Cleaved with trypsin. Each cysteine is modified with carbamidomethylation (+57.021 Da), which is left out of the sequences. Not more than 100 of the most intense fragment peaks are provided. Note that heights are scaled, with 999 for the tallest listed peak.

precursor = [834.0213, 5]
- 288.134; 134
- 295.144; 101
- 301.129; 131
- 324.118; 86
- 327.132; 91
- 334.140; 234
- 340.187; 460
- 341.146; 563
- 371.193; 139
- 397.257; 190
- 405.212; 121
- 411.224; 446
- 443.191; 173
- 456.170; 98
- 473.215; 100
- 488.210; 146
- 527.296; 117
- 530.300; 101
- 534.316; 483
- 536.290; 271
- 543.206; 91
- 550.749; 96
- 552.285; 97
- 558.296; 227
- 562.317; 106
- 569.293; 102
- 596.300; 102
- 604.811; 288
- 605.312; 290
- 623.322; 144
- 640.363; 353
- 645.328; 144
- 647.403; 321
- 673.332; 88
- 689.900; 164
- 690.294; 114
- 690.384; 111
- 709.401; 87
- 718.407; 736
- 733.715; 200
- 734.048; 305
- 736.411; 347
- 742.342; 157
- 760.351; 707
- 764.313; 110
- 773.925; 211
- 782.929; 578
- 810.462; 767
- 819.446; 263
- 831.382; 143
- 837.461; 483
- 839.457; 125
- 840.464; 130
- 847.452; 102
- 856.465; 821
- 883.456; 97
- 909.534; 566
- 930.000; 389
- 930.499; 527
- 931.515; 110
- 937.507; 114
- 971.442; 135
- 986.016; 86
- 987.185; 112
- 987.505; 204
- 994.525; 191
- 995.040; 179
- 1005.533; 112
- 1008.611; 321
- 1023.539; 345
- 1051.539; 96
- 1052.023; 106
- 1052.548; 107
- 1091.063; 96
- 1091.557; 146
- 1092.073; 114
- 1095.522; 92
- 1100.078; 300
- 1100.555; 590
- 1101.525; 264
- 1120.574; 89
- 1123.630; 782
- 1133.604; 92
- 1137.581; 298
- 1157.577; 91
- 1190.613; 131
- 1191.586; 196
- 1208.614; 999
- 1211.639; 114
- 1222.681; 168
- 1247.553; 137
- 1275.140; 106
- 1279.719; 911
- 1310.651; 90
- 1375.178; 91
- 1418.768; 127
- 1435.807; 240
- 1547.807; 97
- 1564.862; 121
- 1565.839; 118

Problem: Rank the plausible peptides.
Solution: KYMLSLTWNAPIEAFSDPNEFFEGVGVDVVYLHLHK
Estimated probability: 0.95

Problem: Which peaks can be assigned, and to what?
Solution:
288.134  internal TW
295.144  internal FF
301.129  internal WN
327.132  internal DPN
334.140  internal FEG
340.187  internal PIE
341.146  internal PNE
371.193  internal VGVD
397.257  y3
411.224  internal APIE
473.215  internal TWNA
527.296  internal YLHL
534.316  y4
536.290  b4
558.296  internal PIEAF
562.317  y9++
569.293  b9++
596.300  b10-NH3++
604.811  b10++
605.312  b5-H2O
623.322  b5
640.363  y11++
645.328  internal PIEAFS
647.403  y5
689.900  y12++
709.401  y13-H2O++
718.407  y13++
733.715  y19+++
734.048  y19+++ isotope
736.411  b6
773.925  y14-H2O++
782.929  y14++
810.462  y6
819.446  b7-H2O
837.461  b7
847.452  y15-H2O++
856.465  y15++
883.456  b15++
909.534  y7
930.000  y16++
930.499  y16++ isotope
986.016  y17-NH3++
994.525  y17++
1005.533  b8-H2O
1008.611  y8
1023.539  b8
1051.539  y18++
1091.063  y19-H2O++
1091.557  y19-NH3++
1100.078  y19++
1123.630  y9
1137.581  b9
1157.577  y20++
1190.613  b10-H2O
1191.586  b10-NH3
1208.614  b10
1222.681  y10
1279.719  y11
1418.768  b12
1435.807  y13
1547.807  b13
1564.862  y14

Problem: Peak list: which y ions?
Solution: y3, y4, y5, y6, y7, y8, y9, y10, y11, y12, y13, y14, y15, y16, y17, y18, y19 and y20.